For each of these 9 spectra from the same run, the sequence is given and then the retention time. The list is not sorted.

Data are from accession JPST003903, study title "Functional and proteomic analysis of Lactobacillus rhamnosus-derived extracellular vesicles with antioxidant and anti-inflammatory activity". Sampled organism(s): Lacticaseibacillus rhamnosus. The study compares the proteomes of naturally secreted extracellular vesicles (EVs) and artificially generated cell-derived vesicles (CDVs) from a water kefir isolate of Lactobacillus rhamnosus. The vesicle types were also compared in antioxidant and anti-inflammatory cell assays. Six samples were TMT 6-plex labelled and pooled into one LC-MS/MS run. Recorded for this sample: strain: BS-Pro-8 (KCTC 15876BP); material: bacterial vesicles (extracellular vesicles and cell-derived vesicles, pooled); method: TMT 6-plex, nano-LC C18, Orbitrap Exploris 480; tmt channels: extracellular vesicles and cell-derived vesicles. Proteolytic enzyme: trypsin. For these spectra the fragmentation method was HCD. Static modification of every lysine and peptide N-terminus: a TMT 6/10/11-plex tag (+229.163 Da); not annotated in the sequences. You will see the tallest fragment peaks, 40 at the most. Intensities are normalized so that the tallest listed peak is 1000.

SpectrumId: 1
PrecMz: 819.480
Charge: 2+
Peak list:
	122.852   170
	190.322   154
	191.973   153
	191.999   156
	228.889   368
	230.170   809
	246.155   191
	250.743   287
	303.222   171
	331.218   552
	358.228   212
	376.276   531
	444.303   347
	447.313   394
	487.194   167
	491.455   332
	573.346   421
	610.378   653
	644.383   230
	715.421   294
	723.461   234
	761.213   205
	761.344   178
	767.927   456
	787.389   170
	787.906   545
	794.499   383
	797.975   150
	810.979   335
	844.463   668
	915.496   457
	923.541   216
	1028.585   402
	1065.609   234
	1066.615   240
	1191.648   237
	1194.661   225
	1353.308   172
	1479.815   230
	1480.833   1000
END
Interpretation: TLEAAEAIYAK (99%)
Fragment assignments:
| m/z | ion |
|---|---|
| 230.170 | intact tag |
| 303.222 | a(1) |
| 331.218 | b(1) |
| 376.276 | y(1) |
| 444.303 | b(2) |
| 447.313 | y(2) |
| 573.346 | b(3) |
| 610.378 | y(3) |
| 644.383 | b(4) |
| 715.421 | b(5) |
| 723.461 | y(4) |
| 794.499 | y(5) |
| 844.463 | b(6) |
| 915.496 | b(7) |
| 923.541 | y(6) |
| 1028.585 | b(8) |
| 1065.609 | y(8) |
| 1066.615 | y(8) M+1 |
| 1191.648 | b(9) |
| 1194.661 | y(9) |
RT (min): 109.7

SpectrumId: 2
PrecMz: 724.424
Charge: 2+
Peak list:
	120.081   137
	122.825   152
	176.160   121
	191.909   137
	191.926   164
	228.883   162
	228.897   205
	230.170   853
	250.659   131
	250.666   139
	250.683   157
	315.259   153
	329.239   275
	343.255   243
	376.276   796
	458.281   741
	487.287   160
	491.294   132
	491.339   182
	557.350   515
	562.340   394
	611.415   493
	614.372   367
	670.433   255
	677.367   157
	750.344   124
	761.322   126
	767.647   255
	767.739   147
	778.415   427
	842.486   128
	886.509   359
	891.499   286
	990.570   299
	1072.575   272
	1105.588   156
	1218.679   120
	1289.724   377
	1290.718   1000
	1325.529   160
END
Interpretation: LDVLTDADK (99%)
Fragment assignments:
| m/z | ion |
|---|---|
| 230.170 | intact tag |
| 315.259 | a(1) |
| 343.255 | b(1) |
| 376.276 | y(1) |
| 458.281 | b(2) |
| 557.350 | b(3) |
| 562.340 | y(3) |
| 670.433 | b(4) |
| 677.367 | y(4) |
| 778.415 | y(5) |
| 886.509 | b(6) |
| 891.499 | y(6) |
| 990.570 | y(7) |
| 1072.575 | b(8) |
| 1105.588 | y(8) |
RT (min): 114.4

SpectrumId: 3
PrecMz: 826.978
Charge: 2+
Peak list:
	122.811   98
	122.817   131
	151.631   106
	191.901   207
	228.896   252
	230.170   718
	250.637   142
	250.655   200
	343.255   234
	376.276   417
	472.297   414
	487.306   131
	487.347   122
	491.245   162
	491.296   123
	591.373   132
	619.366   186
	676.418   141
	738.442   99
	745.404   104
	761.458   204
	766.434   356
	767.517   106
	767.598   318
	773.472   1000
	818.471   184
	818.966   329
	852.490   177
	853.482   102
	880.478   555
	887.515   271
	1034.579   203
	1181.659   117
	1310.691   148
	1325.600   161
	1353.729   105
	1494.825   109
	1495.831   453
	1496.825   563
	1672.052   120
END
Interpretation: LEFFNPGGSVK (99%)
Fragment assignments:
| m/z | ion |
|---|---|
| 230.170 | intact tag |
| 343.255 | b(1) |
| 376.276 | y(1) |
| 472.297 | b(2) |
| 591.373 | a(3) |
| 619.366 | b(3) |
| 676.418 | y(5) |
| 738.442 | a(4) |
| 766.434 | b(4) |
| 773.472 | y(6) |
| 880.478 | b(5) |
| 887.515 | y(7) |
| 1034.579 | y(8) |
| 1181.659 | y(9) |
| 1310.691 | y(10) |
RT (min): 127.3

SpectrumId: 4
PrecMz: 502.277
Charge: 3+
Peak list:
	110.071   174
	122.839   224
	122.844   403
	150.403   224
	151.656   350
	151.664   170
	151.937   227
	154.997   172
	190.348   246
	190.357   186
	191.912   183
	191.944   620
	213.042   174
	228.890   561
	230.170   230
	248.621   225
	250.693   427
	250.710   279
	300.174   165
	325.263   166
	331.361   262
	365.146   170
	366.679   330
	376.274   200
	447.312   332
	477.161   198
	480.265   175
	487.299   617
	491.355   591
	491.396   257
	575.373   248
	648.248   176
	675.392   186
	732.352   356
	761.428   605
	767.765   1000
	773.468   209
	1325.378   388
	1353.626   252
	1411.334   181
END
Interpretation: SYHDPTQAK (99%)
Fragment assignments:
| m/z | ion |
|---|---|
| 110.071 | imm(H) |
| 230.170 | intact tag |
| 366.679 | b(4)++ |
| 376.274 | y(1) |
| 447.312 | y(2) |
| 480.265 | b(2) |
| 575.373 | y(3) |
| 732.352 | b(4) |
| 773.468 | y(5) |
RT (min): 31.9

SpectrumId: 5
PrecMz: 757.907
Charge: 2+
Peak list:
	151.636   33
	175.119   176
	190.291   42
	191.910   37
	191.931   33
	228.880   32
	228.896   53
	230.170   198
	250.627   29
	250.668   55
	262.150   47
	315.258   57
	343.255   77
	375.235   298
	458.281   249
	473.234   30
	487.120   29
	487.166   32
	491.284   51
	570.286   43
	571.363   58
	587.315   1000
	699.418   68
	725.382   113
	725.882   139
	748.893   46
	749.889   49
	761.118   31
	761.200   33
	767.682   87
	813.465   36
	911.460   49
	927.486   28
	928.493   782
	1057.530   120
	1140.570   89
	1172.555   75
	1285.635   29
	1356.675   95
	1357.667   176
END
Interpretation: LDLQNDPDTVR (99%)
Fragment assignments:
| m/z | ion |
|---|---|
| 175.119 | y(1) |
| 230.170 | intact tag |
| 315.258 | a(1) |
| 343.255 | b(1) |
| 375.235 | y(3) |
| 458.281 | b(2) |
| 473.234 | y(4)-NH3 |
| 570.286 | y(5)-NH3 |
| 571.363 | b(3) |
| 587.315 | y(5) |
| 699.418 | b(4) |
| 748.893 | precursor-H2O++ |
| 813.465 | b(5) |
| 911.460 | b(6)-NH3 |
| 928.493 | b(6) |
| 1057.530 | y(9) |
| 1140.570 | b(8) |
| 1172.555 | y(10) |
RT (min): 78.9

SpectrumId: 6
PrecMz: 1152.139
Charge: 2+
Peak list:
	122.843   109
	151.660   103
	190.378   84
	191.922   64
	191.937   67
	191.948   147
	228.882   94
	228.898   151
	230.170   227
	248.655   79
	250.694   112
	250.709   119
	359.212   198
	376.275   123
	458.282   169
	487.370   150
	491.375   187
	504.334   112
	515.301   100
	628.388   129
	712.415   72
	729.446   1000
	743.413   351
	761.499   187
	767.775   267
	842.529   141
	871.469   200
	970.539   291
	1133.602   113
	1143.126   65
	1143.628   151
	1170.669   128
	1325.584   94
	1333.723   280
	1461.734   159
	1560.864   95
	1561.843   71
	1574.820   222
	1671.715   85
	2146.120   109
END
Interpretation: EVGIDQVYAEQLPQQK (99%)
Fragment assignments:
| m/z | ion |
|---|---|
| 230.170 | intact tag |
| 359.212 | b(1) |
| 376.275 | y(1) |
| 458.282 | b(2) |
| 504.334 | y(2) |
| 515.301 | b(3) |
| 628.388 | b(4) |
| 712.415 | y(4)-NH3 |
| 729.446 | y(4) |
| 743.413 | b(5) |
| 842.529 | y(5) |
| 871.469 | b(6) |
| 970.539 | b(7) |
| 1133.602 | b(8) |
| 1143.126 | precursor-H2O++ |
| 1143.628 | precursor-NH3++ |
| 1170.669 | y(8) |
| 1333.723 | y(9) |
| 1461.734 | b(11) |
| 1560.864 | y(11) |
| 1574.820 | b(12) |
RT (min): 108.5

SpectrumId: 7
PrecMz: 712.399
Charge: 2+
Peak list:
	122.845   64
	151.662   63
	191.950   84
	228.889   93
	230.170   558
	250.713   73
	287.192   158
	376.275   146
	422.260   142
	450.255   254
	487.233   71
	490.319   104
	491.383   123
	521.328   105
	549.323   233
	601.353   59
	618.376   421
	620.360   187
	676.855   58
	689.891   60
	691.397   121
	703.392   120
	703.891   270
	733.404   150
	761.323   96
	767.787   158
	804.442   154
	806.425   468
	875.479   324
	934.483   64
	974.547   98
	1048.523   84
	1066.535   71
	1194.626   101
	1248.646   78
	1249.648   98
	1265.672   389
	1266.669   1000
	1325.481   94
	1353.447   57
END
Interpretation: GYVAADQNK (99%)
Fragment assignments:
| m/z | ion |
|---|---|
| 230.170 | intact tag |
| 287.192 | b(1) |
| 376.275 | y(1) |
| 422.260 | a(2) |
| 450.255 | b(2) |
| 490.319 | y(2) |
| 521.328 | a(3) |
| 549.323 | b(3) |
| 601.353 | y(3)-NH3 |
| 618.376 | y(3) |
| 620.360 | b(4) |
| 691.397 | b(5) |
| 703.392 | precursor-H2O++ |
| 703.891 | precursor-NH3++ |
| 733.404 | y(4) |
| 804.442 | y(5) |
| 806.425 | b(6) |
| 875.479 | y(6) |
| 934.483 | b(7) |
| 974.547 | y(7) |
| 1048.523 | b(8) |
RT (min): 44.9

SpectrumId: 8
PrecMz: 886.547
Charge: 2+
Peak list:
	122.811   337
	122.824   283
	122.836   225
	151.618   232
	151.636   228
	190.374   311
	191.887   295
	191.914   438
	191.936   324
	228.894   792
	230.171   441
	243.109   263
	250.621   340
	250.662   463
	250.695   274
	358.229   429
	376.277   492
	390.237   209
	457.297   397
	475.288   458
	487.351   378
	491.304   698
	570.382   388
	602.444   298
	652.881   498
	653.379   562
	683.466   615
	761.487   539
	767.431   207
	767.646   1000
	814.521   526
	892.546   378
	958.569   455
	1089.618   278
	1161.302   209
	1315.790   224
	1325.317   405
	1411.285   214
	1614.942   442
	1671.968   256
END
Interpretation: QVLLMGSPDILK (99%)
Fragment assignments:
| m/z | ion |
|---|---|
| 230.171 | intact tag |
| 358.229 | b(1) |
| 376.277 | y(1) |
| 457.297 | b(2) |
| 570.382 | b(3) |
| 602.444 | y(3) |
| 683.466 | b(4) |
| 958.569 | b(7) |
| 1089.618 | y(8) |
| 1315.790 | y(10) |
RT (min): 137.7

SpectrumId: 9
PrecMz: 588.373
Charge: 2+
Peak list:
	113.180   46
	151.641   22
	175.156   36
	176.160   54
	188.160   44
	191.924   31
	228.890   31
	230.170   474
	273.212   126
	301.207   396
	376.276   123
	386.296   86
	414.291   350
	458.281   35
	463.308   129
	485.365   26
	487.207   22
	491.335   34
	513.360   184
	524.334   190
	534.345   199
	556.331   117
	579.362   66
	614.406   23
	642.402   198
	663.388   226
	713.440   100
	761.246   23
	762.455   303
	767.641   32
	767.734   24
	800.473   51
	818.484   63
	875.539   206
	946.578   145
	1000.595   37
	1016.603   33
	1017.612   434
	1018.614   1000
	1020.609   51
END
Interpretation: AIVEASK (99%)
Fragment assignments:
| m/z | ion |
|---|---|
| 230.170 | intact tag |
| 273.212 | a(1) |
| 301.207 | b(1) |
| 376.276 | y(1) |
| 386.296 | a(2) |
| 414.291 | b(2) |
| 463.308 | y(2) |
| 485.365 | a(3) |
| 513.360 | b(3) |
| 534.345 | y(3) |
| 614.406 | a(4) |
| 642.402 | b(4) |
| 663.388 | y(4) |
| 713.440 | b(5) |
| 762.455 | y(5) |
| 800.473 | b(6) |
| 875.539 | y(6) |
RT (min): 59.6